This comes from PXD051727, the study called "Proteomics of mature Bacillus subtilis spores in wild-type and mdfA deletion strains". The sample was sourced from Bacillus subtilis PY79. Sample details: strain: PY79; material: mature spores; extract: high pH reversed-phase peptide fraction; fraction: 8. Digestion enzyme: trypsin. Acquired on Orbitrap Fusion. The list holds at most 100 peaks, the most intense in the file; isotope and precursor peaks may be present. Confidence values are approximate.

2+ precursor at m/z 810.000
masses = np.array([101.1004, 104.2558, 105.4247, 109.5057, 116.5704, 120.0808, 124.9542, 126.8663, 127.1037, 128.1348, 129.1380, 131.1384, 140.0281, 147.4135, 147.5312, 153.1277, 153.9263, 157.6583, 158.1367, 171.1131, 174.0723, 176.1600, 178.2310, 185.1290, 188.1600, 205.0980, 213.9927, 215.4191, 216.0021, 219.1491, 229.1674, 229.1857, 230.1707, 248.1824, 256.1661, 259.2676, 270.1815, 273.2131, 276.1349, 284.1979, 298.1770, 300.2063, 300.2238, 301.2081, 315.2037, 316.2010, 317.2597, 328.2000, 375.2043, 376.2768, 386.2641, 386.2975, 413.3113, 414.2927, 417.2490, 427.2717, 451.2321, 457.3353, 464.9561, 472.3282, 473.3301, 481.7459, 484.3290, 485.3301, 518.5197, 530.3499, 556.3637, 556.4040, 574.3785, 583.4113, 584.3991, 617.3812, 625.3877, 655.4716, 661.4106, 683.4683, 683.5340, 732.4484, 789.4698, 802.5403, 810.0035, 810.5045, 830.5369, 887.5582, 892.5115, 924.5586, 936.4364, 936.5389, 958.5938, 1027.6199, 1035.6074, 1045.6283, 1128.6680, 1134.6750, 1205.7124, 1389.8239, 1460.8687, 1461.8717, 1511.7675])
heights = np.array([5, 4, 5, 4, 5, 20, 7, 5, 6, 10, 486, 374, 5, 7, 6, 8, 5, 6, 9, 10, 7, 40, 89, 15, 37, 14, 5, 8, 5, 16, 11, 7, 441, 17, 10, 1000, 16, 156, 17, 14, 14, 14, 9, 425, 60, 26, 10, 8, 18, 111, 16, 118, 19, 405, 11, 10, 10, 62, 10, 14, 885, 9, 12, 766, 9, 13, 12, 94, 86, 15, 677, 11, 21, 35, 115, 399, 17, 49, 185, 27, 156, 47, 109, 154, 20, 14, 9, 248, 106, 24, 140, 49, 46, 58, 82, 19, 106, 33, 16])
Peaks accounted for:
376.28 → y1+ +K(+229.16)
473.33 → y2+ +P
574.38 → y3+ +T
661.41 → y4+ +S
732.45 → y5+ +A
789.47 → y6+ +G
936.54 → y7+ +F
1035.61 → y8+ +V
1134.68 → y9+ +V
1205.71 → y10+ +A
301.21 → b1+ +(+229.16)-A
414.29 → b2+ +I
485.33 → b3+ +A
584.40 → b4+ +V
683.47 → b5+ +V
830.54 → b6+ +F
887.56 → b7+ +G
958.59 → b8+ +A
1045.63 → b9+ +S
556.36 → y3-H2O+
1027.62 → b9-H2O+
1128.67 → b10-H2O+
273.21 → a1+
386.30 → a2+
457.34 → a3+
556.40 → a4+
655.47 → a5+
802.54 → a6+
810.00 → parent++
171.11 → int(AV)
185.13 → int(IA)
205.10 → int(FG)
270.18 → int(AVV)
276.13 → int(FGA)
284.20 → int(IAV)
375.20 → int(VFGA)
417.25 → int(AVVF)
120.08 → Imm-F
230.17 → cleaved tag
128.13 → tag reporter
129.14 → tag reporter
131.14 → tag reporter
810.50 → parent++ isotope
Possible sequences:
- (+229.16)-AIAVVFGASTPK(+229.16): very high
Source protein: D-alanyl-D-alanine carboxypeptidase DacF (dacF, P38422)
Position in protein: 252-263
Order not shown by the fragments: none